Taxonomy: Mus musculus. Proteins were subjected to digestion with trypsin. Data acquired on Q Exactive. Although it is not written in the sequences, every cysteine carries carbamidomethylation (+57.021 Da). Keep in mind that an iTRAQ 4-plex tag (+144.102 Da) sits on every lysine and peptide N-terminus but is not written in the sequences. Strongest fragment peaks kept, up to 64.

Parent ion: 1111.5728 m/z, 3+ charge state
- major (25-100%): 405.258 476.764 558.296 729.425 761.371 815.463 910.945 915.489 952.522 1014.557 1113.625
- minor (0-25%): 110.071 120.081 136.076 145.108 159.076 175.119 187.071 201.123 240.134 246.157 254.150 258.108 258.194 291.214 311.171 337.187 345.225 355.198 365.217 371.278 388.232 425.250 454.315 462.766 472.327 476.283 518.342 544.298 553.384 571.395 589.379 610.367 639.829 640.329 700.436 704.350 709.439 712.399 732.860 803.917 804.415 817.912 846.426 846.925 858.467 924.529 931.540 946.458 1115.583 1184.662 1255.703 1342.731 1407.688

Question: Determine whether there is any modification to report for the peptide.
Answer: Nope.

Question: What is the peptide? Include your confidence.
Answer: ILTVEDHYYEGGIGEAVSAAVVGEPGVTVTR 0.99

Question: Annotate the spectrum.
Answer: 110.071 imm H | 136.076 imm Y | 145.108 intact tag | 159.076 int SA | 175.119 y(1) | 187.071 int EG | 201.123 int TV | 254.150 int PGV | 258.108 int GEA | 258.194 b(1) | 355.198 int PGVT | 365.217 y(7)++ | 371.278 b(2) | 454.315 b(3)-H2O | 472.327 b(3) | 476.283 y(4) | 476.764 b(7)++ | 553.384 b(4)-H2O | 558.296 b(8)++ | 571.395 b(4) | 639.829 b(9)++ | 640.329 b(9)++ iso1 | 700.436 b(5) | 704.350 b(10)++ | 712.399 y(7)-NH3 | 729.425 y(7) | 732.860 b(11)++ | 761.371 b(12)++ | 815.463 b(6) | 817.912 b(13)++ | 846.426 b(14)++ | 846.925 b(14)++ iso1 | 858.467 y(8) | 910.945 b(15)++ | 915.489 y(9) | 924.529 a(7) | 946.458 b(16)++ | 952.522 b(7) | 1014.557 y(10) | 1113.625 y(11) | 1115.583 b(8) | 1184.662 y(12) | 1255.703 y(13) | 1342.731 y(14) | 1407.688 b(10)

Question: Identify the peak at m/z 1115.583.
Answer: The m/z 1115.583 peak is b(8), meaning the first 8 residues (ILTVEDHY), charge 1+.

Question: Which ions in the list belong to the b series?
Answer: b1, b2, b3, b4, b5, b6, b7, b8, b9, b10, b11, b12, b13, b14, b15 and b16.

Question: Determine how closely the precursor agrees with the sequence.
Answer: That is an error of -2.8 ppm, since the calculated m/z is 1111.5759.

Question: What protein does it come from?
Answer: Transketolase (Tkt, P40142), residues 556 to 586.